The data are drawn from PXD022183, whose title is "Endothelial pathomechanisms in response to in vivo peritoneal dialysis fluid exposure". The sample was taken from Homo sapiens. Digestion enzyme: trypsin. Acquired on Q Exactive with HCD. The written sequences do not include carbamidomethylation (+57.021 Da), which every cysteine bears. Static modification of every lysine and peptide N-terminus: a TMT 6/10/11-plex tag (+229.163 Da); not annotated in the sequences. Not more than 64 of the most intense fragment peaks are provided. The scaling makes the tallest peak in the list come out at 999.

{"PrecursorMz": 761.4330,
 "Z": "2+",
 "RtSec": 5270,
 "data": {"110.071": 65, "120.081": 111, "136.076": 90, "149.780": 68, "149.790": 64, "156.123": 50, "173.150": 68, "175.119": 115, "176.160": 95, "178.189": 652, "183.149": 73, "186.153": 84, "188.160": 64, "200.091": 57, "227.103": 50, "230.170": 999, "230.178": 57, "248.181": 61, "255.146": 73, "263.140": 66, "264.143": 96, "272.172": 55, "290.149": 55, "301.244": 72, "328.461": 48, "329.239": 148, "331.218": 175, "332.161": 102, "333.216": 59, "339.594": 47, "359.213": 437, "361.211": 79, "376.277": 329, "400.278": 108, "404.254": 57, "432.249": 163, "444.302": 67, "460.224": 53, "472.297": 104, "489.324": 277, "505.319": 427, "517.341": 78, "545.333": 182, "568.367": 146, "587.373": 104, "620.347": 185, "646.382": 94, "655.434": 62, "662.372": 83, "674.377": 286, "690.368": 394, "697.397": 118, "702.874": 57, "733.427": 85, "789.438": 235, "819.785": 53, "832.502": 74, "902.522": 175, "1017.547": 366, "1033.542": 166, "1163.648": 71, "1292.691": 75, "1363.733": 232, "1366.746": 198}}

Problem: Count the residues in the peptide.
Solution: 8 amino acid residues.

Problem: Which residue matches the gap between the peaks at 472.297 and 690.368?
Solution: The step is 218.071; tryptophan (W) with dioxidation has residue mass 218.069 and matches it.

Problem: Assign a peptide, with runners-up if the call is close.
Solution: ELW[Dioxidation]VIDEK (90%)

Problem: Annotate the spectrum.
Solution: intact tag 230.170, a1 331.218, b1 359.213, y1 376.277, a2 444.302, b2 472.297, y2 505.319, y3 620.347, a3 662.372, b3 690.368, y4 733.427, b4 789.438, y5 832.502, b5 902.522, b6 1017.547, y6-NH3 1033.542, y7 1163.648

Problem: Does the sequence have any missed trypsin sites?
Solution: No missed sites.

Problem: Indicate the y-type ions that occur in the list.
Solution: y1, y2, y3, y4, y5 and y7.

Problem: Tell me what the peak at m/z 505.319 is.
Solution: The ion y2 accounts for m/z 505.319: the last 2 residues (EK), charge 1+.